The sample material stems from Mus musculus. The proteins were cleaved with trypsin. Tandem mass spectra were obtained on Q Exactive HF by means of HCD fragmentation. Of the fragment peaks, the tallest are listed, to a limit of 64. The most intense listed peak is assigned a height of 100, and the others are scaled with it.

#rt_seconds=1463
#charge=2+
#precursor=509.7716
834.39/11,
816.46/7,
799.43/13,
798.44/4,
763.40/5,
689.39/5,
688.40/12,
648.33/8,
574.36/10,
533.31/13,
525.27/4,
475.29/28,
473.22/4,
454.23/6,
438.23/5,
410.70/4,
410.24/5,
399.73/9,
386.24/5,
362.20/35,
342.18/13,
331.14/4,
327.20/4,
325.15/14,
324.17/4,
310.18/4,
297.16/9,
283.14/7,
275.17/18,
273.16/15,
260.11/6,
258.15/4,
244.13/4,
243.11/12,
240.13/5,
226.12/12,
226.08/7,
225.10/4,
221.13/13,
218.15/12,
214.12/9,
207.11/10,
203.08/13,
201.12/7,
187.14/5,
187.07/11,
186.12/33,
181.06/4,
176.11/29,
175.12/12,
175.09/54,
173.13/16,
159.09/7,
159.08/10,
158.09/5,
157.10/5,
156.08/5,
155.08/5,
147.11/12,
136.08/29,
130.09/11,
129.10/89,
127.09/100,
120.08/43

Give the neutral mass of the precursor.
A neutral mass of 1017.529 Da follows from (m/z − 1.00728) × 2.

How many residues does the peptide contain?
Residues: 10.

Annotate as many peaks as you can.
y2 +KA at 218.15 | y3 +G at 275.17 | y4 +S at 362.20 | y5 +L at 475.29 | y6 +V at 574.36 | y7 +N at 688.40 | y8 +Q at 816.46 | b2 +AM at 203.08 | b3 +Q at 331.14 | y2-NH3 at 201.12 | y3-NH3 at 258.15 | y8-H2O at 798.44 | y8-NH3 at 799.43 | y8-H2O++ at 399.73 | a2 at 175.09 | int. SGK at 273.16 | int. NVL at 327.20 | int. QNV at 342.18 | int. LSGK at 386.24 | int. MQNV at 473.22

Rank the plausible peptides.
1. AMQNVLSGKA [0.99]

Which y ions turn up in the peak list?
y2, y3, y4, y5, y6, y7 and y8.

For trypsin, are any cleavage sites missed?
The chain stayed uncut after K9, which makes 1.

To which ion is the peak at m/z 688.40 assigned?
For m/z 688.40, the assignment is y7: the last 7 residues (NVLSGKA), charge 1+.

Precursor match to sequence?
Computed m/z 509.7711, giving +0.9 ppm error.